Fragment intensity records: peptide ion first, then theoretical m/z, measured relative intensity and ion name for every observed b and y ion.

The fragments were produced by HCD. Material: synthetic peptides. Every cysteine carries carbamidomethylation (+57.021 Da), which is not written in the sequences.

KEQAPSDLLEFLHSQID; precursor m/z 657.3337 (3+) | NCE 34
```
756.3522 [1.00] (b7)
869.4363 [0.89] (b8)
134.0448 [0.87] (y1)
862.4361 [0.54] (b15++)
247.1288 [0.47] (y2)
798.4069 [0.45] (b14++)
457.2405 [0.44] (b4)
754.8908 [0.30] (b13++)
988.4734 [0.21] (y8)
859.4308 [0.20] (y7)
599.2784 [0.18] (y5)
378.6798 [0.17] (b7++)
982.5204 [0.15] (b9)
386.2034 [0.13] (b3)
435.2218 [0.11] (b8++)
1111.5630 [0.11] (b10)
712.3624 [0.09] (y6)
1371.7155 [0.09] (b12)
258.1448 [0.09] (b2)
629.8193 [0.08] (b11++)
556.2852 [0.07] (b10++)
641.3253 [0.06] (b6)
491.7638 [0.06] (b9++)
1101.5575 [0.05] (y9)
918.9781 [0.05] (b16++)
1258.6313 [0.04] (b11)
554.2933 [0.02] (b5)
321.1663 [0.02] (b6++)
277.6503 [0.02] (b5++)
```

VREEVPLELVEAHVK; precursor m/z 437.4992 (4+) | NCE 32
```
514.2620 [1.00] (b4)
613.3304 [0.49] (b5)
583.3198 [0.27] (y5)
454.2773 [0.20] (y4)
682.3882 [0.18] (y6)
924.5149 [0.12] (y8)
795.4723 [0.12] (y7)
383.2401 [0.10] (y3)
378.8888 [0.08] (y10+++)
246.1812 [0.07] (y2)
567.8295 [0.07] (y10++)
385.2194 [0.06] (b3)
147.1128 [0.06] (y1)
341.6978 [0.05] (y6++)
257.6346 [0.04] (b4++)
256.1768 [0.04] (b2)
1037.5990 [0.04] (y9)
355.6952 [0.03] (b6++)
227.6423 [0.03] (y4++)
398.2398 [0.03] (y7++)
823.4672 [0.02] (b7)
519.3031 [0.02] (y9++)
307.1689 [0.01] (b5++)
292.1635 [0.01] (y5++)
952.5098 [0.01] (b8)
192.1237 [0.01] (y3++)
462.7611 [0.01] (y8++)
647.3561 [0.01] (b11++)
```

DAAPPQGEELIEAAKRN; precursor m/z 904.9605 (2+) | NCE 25
```
776.4099 [1.00] (y14++)
811.9285 [0.09] (y15++)
847.4470 [0.07] (y16++)
258.1085 [0.02] (b3)
187.0713 [0.02] (b2)
838.9338 [0.02] (b16++)
688.3737 [0.02] (y6)
1229.6484 [0.02] (y11)
727.8835 [0.02] (y13++)
559.3311 [0.02] (y5)
417.2568 [0.01] (y3)
1454.7598 [0.01] (y13)
355.1612 [0.01] (b4)
580.2725 [0.01] (b6)
914.5418 [0.01] (y8)
289.1619 [0.01] (y2)
488.2939 [0.01] (y4)
637.2940 [0.01] (b7)
```

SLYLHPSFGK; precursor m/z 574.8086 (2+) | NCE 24
```
474.7505 [1.00] (y8++)
535.2875 [0.81] (y5)
364.1867 [0.54] (b3)
672.3464 [0.53] (y6)
948.4938 [0.42] (y8)
201.1234 [0.37] (b2)
785.4304 [0.32] (y7)
614.3297 [0.31] (b5)
531.2925 [0.12] (y9++)
477.2708 [0.11] (b4)
204.1343 [0.08] (y2)
336.6768 [0.08] (y6++)
438.2347 [0.07] (y4)
393.2189 [0.07] (y7++)
147.1128 [0.05] (y1)
351.2027 [0.05] (y3)
1002.5043 [0.04] (b9)
945.4828 [0.03] (b8)
798.4145 [0.02] (b7)
711.3824 [0.01] (b6)
1061.5779 [0.01] (y9)
501.7558 [0.01] (b9++)
```

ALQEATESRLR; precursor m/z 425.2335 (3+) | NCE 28
```
545.2860 [1.00] (y9++)
481.2567 [0.43] (y8++)
416.7354 [0.21] (y7++)
185.1284 [0.09] (b2)
601.8280 [0.07] (y10++)
381.2169 [0.06] (y6++)
175.1190 [0.05] (y1)
266.1717 [0.04] (y4++)
313.1870 [0.02] (b3)
330.6930 [0.01] (y5++)
```

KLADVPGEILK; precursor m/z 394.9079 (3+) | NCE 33
```
428.2504 [1.00] (b4)
559.3450 [0.66] (y5)
656.3978 [0.61] (y6)
328.7025 [0.55] (y6++)
260.1969 [0.37] (y2)
147.1128 [0.35] (y1)
527.3188 [0.30] (b5)
313.2234 [0.19] (b3)
373.2809 [0.15] (y3)
242.1863 [0.12] (b2)
502.3235 [0.09] (y4)
810.4356 [0.05] (b8)
405.7214 [0.03] (b8++)
187.1441 [0.02] (y3++)
681.3930 [0.01] (b7)
462.2635 [0.01] (b9++)
```

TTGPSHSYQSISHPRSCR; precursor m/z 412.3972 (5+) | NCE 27
```
550.2749 [1.00] (y9++)
450.2169 [0.97] (y7++)
506.7589 [0.30] (y8++)
614.3042 [0.27] (y10++)
338.1714 [0.26] (y5++)
338.1750 [0.26] (y8+++)
600.2849 [0.23] (y15+++)
619.2921 [0.22] (y16+++)
203.1026 [0.15] (b2)
739.3519 [0.14] (y12++)
406.7008 [0.14] (y6++)
538.9233 [0.13] (y13+++)
567.9340 [0.13] (y14+++)
695.8359 [0.08] (y11++)
367.1857 [0.04] (y9+++)
851.3973 [0.03] (y14++)
464.2263 [0.03] (y11+++)
300.4803 [0.03] (y7+++)
807.8813 [0.01] (y13++)
675.3355 [0.01] (y5)
480.2145 [0.01] (b9++)
422.1816 [0.01] (y3)
271.4697 [0.01] (y6+++)
740.8444 [0.01] (b14++)
416.1852 [0.01] (b8++)
```

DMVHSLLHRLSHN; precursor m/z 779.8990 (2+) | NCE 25
```
713.8723 [1.00] (b12++)
607.3311 [0.68] (y10++)
722.3855 [0.58] (y12++)
763.3958 [0.46] (y6)
1076.5959 [0.32] (y9)
483.2020 [0.31] (b4)
876.4799 [0.29] (y7)
626.3369 [0.25] (y5)
656.8653 [0.24] (y11++)
796.4022 [0.23] (b7)
270.1197 [0.22] (y2)
570.2341 [0.20] (b5)
989.5639 [0.15] (y8)
133.0608 [0.14] (y1)
1089.5623 [0.13] (b9)
357.1517 [0.13] (y3)
1202.6462 [0.13] (b10)
683.3181 [0.12] (b6)
933.4611 [0.12] (b8)
470.2358 [0.10] (y4)
1213.6549 [0.08] (y10)
247.0747 [0.08] (b2)
1289.6783 [0.07] (b11)
645.3428 [0.04] (b11++)
```

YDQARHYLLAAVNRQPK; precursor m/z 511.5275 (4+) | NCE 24
```
627.3465 [1.00] (y16+++)
589.0042 [0.94] (y15+++)
442.2591 [0.64] (y8++)
498.8011 [0.61] (y9++)
555.3431 [0.61] (y10++)
467.7119 [0.42] (b7++)
524.2540 [0.30] (b8++)
636.8748 [0.28] (y11++)
386.1803 [0.27] (b6++)
546.3180 [0.26] (y14+++)
279.0975 [0.22] (b2)
651.8331 [0.17] (b11++)
616.3146 [0.15] (b10++)
600.6482 [0.14] (b15+++)
771.3533 [0.12] (b6)
147.1128 [0.11] (y1)
522.6390 [0.11] (y13+++)
580.7960 [0.10] (b9++)
424.9189 [0.09] (y11+++)
470.6053 [0.09] (y12+++)
244.1656 [0.08] (y2)
406.7405 [0.05] (y7++)
701.3673 [0.05] (b12++)
642.3682 [0.04] (y5)
407.1561 [0.04] (b3)
634.2944 [0.04] (b5)
705.4042 [0.03] (y12++)
812.4737 [0.03] (y7)
317.6508 [0.03] (b5++)
371.2219 [0.02] (y6++)
```

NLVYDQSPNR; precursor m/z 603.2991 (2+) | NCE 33
```
879.3955 [1.00] (y7)
978.4639 [0.59] (y8)
228.1343 [0.48] (b2)
327.2027 [0.33] (b3)
601.3052 [0.33] (y5)
716.3322 [0.27] (y6)
473.2467 [0.11] (y4)
386.2146 [0.09] (y3)
175.1190 [0.04] (y1)
440.2014 [0.01] (y7++)
489.7356 [0.01] (y8++)
289.1619 [0.01] (y2)
1091.5480 [0.01] (y9)
490.2660 [0.01] (b4)
605.2930 [0.01] (b5)
301.1562 [0.01] (y5++)
```